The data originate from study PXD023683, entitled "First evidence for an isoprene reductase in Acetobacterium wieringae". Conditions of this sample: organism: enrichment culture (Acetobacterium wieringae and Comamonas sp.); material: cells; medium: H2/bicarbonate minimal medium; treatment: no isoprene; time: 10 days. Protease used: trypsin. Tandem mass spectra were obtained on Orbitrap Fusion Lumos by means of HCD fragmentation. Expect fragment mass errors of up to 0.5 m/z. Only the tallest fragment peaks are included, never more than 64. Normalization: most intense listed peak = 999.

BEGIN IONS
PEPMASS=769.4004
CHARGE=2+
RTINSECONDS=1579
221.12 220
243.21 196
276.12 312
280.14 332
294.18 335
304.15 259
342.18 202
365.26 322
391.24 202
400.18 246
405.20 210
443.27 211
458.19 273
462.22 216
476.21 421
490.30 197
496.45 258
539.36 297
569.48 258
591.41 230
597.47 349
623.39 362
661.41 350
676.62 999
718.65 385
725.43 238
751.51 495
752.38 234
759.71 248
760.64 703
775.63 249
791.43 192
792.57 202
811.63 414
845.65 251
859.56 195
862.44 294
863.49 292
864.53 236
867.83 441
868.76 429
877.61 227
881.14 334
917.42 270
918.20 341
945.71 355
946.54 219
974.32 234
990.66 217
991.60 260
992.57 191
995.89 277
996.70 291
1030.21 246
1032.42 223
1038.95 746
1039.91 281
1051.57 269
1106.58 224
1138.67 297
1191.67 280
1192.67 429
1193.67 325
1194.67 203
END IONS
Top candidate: AN(+0.98)GRPPIAVNAEAEK (prob. 0.95)
Chemical formula: C65H108N20O23; Intensity explained: 26%; Bond coverage: 7 of 14; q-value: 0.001; Precursor neutral mass: 1536.786 Da; Residues the ladder does not order: A1-N2, G3-R4, P5-V9, E14-K15
Annotated peaks: [(276.12, "y2"), (400.18, "b4"), (458.19, "y4-18"), (476.21, "y4"), (496.45, "b10^2"), (661.41, "y6"), (676.62, "y13^2"), (760.64, "parent-18^2"), (859.56, "b9-18"), (877.61, "b9"), (991.60, "b10"), (992.57, "b10 isotope"), (1138.67, "y11"), (1191.67, "b12")]